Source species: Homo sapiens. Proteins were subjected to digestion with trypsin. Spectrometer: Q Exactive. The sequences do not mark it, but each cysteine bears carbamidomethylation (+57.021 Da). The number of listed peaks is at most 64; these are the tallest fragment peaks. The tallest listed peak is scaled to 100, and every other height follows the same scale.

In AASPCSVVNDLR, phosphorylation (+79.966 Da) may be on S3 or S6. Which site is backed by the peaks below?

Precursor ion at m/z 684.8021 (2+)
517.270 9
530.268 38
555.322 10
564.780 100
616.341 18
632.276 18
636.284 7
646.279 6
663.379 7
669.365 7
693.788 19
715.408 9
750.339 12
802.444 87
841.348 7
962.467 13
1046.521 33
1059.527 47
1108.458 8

The modification lies on S3, hence AAS[+79.9663]PCSVVNDLR. The observation of y9++ at 530.268, y7+ at 802.444 and y9+ at 1059.527 is consistent with S3 and inconsistent with S6.

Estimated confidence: 99%
Matched peaks:
y4+ 517.270
y9++ 530.268
y10-H3PO4++ 564.780
y5+ 616.341
y6+ 715.408
y7+ 802.444
y8+ 962.467
y9+ 1059.527